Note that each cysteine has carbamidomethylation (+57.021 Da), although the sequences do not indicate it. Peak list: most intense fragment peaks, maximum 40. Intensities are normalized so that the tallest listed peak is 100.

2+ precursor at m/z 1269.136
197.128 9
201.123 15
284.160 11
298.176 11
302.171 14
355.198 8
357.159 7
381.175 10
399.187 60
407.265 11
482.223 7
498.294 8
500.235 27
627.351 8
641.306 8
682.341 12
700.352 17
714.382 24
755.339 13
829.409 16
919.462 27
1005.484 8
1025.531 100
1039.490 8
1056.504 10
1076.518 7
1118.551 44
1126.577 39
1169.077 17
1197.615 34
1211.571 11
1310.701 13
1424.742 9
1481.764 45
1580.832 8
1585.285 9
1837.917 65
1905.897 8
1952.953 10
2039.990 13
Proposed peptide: TVTPVSDPCVGNLATPVN[+0.9840]SGYFIK
Probability correct: 99%
Runners-up: none close
PTMs: deamidation on N18
Formula: C113H177N27O37S
Theoretical neutral mass: 2536.2519 Da
Intensity explained: 85%
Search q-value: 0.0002
Neutral mass: 2536.257 Da
Residues the ladder does not order: T1-V2, P4-V5, P8-C9, P16-V17, G20-Y21, F22-K24
Peak annotations:
m/z 1025.531: y9
m/z 1837.917: y17
m/z 399.187: internal-PVSD
m/z 1481.764: y14
m/z 1118.551: y21(2+)
m/z 1126.577: y10
m/z 1197.615: y11
m/z 919.462: y17(2+)
m/z 714.382: y6
m/z 700.352: b7
m/z 1169.077: y22(2+)
m/z 829.409: y7
m/z 201.123: b2
m/z 302.171: b3
m/z 1310.701: y12
m/z 2039.990: y19
m/z 682.341: b7-H2O
m/z 407.265: y3
m/z 298.176: internal-VTP
m/z 284.160: b3-H2O
m/z 1952.953: y18
m/z 1056.504: b10
m/z 197.128: internal-PV
m/z 1424.742: y13
m/z 498.294: b5
m/z 1580.832: y15
m/z 641.306: internal-PCVGNL
m/z 627.351: y5
m/z 357.159: internal-PCV

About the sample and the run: Digested with trypsin. Fragmentation: HCD; instrument: Q Exactive.